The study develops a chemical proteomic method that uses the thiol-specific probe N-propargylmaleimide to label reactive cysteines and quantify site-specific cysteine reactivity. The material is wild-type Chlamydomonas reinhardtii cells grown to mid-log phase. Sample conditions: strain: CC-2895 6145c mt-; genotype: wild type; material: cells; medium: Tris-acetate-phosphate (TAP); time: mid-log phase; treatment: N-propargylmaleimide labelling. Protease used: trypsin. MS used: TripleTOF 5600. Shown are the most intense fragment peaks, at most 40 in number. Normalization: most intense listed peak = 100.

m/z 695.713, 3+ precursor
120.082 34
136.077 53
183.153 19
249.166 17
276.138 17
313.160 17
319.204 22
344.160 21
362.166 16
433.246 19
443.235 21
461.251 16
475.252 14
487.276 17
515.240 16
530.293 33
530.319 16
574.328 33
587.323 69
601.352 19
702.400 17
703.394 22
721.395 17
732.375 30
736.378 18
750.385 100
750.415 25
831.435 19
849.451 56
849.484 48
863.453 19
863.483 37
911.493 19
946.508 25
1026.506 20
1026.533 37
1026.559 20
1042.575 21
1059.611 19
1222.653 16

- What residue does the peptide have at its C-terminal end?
  K, that is, lysine.

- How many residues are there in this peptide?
  A total of 18 residues.

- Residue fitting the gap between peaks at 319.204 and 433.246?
  Subtraction gives 114.042, which matches the residue mass of asparagine (N) (114.043).

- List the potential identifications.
  LPYTVFQPLYIYGPNTAK
Confidence in the match: confident

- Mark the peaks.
  120.08,F immonium
136.08,Y immonium
183.15,a2
319.20,y3
433.25,y4
475.25,b4
530.29,y5
574.33,b5
587.32,y6
703.39,b6-H2O
721.40,b6
732.38,y7-H2O
750.39,y7
831.44,b7-H2O
849.45,b7
863.45,y8
946.51,b8
1026.53,y9
1042.58,b9-NH3
1059.61,b9
1222.65,b10

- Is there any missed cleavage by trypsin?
  No site was missed.